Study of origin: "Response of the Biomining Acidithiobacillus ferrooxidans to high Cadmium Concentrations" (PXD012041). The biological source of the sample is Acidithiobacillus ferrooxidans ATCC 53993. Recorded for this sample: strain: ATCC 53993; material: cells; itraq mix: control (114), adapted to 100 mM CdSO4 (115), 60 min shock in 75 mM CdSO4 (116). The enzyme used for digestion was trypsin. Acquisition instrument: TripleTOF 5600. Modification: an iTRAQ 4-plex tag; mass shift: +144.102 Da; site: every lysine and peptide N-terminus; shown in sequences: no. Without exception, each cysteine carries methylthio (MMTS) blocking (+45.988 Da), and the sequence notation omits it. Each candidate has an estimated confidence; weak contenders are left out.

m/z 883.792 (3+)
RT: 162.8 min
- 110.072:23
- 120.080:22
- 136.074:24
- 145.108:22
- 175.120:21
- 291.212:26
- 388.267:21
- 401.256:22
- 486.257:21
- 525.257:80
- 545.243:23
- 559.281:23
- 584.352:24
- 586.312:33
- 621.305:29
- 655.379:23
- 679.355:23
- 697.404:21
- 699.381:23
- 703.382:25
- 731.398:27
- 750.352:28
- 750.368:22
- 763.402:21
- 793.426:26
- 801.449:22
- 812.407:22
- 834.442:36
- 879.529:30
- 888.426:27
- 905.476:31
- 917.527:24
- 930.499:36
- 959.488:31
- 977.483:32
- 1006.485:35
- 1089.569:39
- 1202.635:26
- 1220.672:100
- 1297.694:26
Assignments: y1 +R 175.120, y6 763.402, y7 +A 834.442, y8 +A 905.476, b4 525.257, b7 +PGA 750.368, b11 1006.485, y11-H2O 1202.635, y19-NH3^2 977.483, H immonium 110.072, F immonium 120.080, Y immonium 136.074, cleaved tag 145.108
Assignment: GHADPGAAAGGLFYPAFAAQELFAR, probability 90%
Modifications: only the fixed ones; Molecular formula: C120[13C]3H177N32[15N]O33; Calculated monoisotopic mass: 2648.3258 Da; Share of listed intensity explained: 34%; Bonds covered: 7 of 24; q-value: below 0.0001; Protein: Adenylyl-sulfate kinase (sat/cysC, B5B8N6); Precursor neutral mass: 2648.354 Da; Order not shown by the fragments: G1-D4, P5-A7, A8-G11, L12-F17, Q20-A24